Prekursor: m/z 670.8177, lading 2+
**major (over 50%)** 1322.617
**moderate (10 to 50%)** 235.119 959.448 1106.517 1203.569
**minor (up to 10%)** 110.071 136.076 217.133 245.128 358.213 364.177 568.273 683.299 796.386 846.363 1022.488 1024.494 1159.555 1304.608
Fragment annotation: 568.273 y4; 683.299 y5; 846.363 y6; 959.448 y7; 1106.517 y8; 1203.569 y9; 235.119 b2; 1159.555 b9; 364.177 b3-H2O; 217.133 int PF-CO; 245.128 int PF; 358.213 int PFL; 110.071 imm. H; 136.076 imm. Y
Top candidate: HPFLYDRETY (prob. 99%)
Molecular formula: C63H85N15O18 | Precursor error: +0.9 ppm | Matched intensity: 58% | Bond coverage: 7 of 9 | Protein: Structural maintenance of chromosomes flexible hinge domain-containing protein 1 (SMCHD1, A6NHR9) | Species: Homo sapiens | Neutral mass: 1339.621 Da

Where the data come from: In terms of species, the sample is from Homo sapiens. Experimental condition: material: primary tumor tissue (sigmoid colon); clinical group: colon adenocarcinoma; extract: HLA class I peptides (W6/32 immunoprecipitation). The samples were not digested with a protease. Recorded on Orbitrap Ascend.